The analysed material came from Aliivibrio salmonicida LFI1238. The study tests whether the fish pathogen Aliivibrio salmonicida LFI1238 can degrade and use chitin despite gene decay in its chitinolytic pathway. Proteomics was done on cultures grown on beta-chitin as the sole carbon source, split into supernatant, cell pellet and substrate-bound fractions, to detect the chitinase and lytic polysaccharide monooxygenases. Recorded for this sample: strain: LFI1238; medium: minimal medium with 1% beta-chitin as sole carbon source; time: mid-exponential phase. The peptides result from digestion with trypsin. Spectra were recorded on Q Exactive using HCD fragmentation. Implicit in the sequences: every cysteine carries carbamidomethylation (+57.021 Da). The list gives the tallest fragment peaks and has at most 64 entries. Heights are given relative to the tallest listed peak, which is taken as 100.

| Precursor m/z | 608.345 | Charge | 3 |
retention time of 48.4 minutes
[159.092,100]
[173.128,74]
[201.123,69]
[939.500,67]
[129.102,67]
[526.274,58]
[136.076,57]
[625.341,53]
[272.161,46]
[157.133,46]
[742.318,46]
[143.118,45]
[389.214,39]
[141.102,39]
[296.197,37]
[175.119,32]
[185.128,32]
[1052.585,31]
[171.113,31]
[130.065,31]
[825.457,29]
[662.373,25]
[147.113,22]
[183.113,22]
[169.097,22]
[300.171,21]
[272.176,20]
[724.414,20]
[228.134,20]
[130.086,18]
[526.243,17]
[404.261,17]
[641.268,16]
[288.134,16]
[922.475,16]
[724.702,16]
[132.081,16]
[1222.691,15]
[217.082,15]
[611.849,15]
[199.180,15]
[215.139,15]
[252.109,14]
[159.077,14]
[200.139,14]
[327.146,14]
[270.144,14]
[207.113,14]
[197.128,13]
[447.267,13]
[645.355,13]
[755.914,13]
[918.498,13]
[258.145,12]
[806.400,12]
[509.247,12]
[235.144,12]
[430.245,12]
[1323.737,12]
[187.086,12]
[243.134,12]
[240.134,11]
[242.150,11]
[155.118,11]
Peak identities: 147.113 y1+ | 389.214 y3+ | 526.274 y4+ | 625.341 y5+ | 724.414 y6+ | 825.457 y7+ | 939.500 y8+ | 1052.585 y9+ | 1222.691 y11+ | 611.849 y11++ | 1323.737 y12+ | 662.373 y12++ | 201.123 b2+ | 129.102 y1-H2O+ | 130.086 y1-NH3+ | 258.145 y2-NH3+ | 509.247 y4-NH3+ | 922.475 y8-NH3+ | 183.113 b2-H2O+ | 296.197 b3-H2O+ | 173.128 a2+ | 143.118 int. GL-CO | 159.077 int. TG | 171.113 int. GL | 200.139 int. IN-CO | 228.134 int. IN | 252.109 int. HN | 272.161 int. TGL | 272.176 int. LW-CO | 288.134 int. WT | 300.171 int. LW | 159.092 imm W
Candidate peptides: {"LSLWTGLINTVVHNQK": "99%"}
PTMs: none; Formula: C83H135N23O23; Calculated mass: 1822.0101 Da; Matched intensity: 63%; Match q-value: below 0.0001; Protein: Phenylalanine--tRNA ligase beta subunit (pheT, B6EN07); Position in protein: 546-561; Order not fixed by the main ion series: L1-S2, L3-W4, G6-L7, N14-Q15